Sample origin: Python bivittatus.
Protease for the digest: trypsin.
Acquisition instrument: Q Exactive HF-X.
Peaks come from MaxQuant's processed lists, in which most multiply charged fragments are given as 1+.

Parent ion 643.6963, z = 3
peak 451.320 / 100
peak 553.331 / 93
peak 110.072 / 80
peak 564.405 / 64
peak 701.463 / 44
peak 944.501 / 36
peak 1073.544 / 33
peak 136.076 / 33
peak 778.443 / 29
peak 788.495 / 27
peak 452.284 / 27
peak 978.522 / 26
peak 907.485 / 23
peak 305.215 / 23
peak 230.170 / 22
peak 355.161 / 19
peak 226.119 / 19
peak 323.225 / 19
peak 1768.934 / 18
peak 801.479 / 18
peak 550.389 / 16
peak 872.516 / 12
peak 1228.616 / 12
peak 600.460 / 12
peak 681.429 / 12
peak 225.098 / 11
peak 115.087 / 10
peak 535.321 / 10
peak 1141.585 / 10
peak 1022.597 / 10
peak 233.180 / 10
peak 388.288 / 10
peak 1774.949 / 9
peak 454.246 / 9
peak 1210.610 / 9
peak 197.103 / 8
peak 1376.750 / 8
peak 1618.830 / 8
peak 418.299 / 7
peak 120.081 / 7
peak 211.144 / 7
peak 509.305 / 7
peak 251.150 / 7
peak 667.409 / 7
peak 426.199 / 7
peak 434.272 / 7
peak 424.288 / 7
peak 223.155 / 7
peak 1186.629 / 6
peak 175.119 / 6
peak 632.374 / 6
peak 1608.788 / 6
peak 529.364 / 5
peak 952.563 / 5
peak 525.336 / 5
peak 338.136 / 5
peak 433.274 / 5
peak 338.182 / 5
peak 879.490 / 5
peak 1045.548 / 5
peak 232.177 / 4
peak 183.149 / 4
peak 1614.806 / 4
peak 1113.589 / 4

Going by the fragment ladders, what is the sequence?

Since the precursor at m/z 643.6963 has charge 3+, its neutral mass is 1928.067 Da.

y-ion series, C-terminus onward, starting at 19.018 (water plus a proton):
y1 451.320: +432.302 = K(+304.21)
y2 564.405: +113.085 = L/I
y3 701.463: +137.058 = H
y4 788.495: +87.032 = S
y6 1022.597: +234.102 = a gap that may be A + Y, or F + S, or H + P (this step gives no order)
y ion 1376.750: +354.153 = a gap of unknown composition
Remainder from the last y ion to MH+: 552.32 = a gap that may be F + T, after taking off the terminal +304.21 (this step gives no order)

b ladder from the N-terminus, baseline proton = 1.007:
b1 452.284: +451.277 = F with the terminal +304.21
b2 553.331: +101.047 = T
b4 778.443: +225.112 = a gap that may be P + Q (this step gives no order)
b5 907.485: +129.042 = E
b6 978.522: +71.037 = A
b7 1141.585: +163.063 = Y
b8 1228.616: +87.031 = S
How far from the last b ion to MH+ minus water? 682.45 = a gap of unknown composition

Sequence with mass gaps: [TMTpro]-FT{225.112}EAYSHLK[TMTpro]. L is written for L/I.

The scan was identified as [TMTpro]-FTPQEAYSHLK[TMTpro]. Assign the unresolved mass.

Gap 225.112 -> PQ (225.111)
Its calculated mass is 1928.065 Da, and the precursor gives 1928.067.

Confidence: firm
Identified fragments: y1 (451.320), y2 (564.405), y3 (701.463), y4 (788.495), y6 (1022.597), y9 (1376.750), b1 (452.284), b2 (553.331), b4 (778.443), b5 (907.485), b6 (978.522), b7 (1141.585), b8 (1228.616), b2-H2O (535.321), b3-H2O (632.374), b8-H2O (1210.610), a1 (424.288), a2 (525.336), a5 (879.490), a7 (1113.589), internal SH-CO (197.103), internal HL-CO (223.155), internal SH (225.098), internal PQ (226.119), internal HL (251.150), internal SHL (338.182), internal PQE (355.161), internal PQEA (426.199), imm(H) (110.072), imm(F) (120.081), imm(Y) (136.076), whole tag (305.215)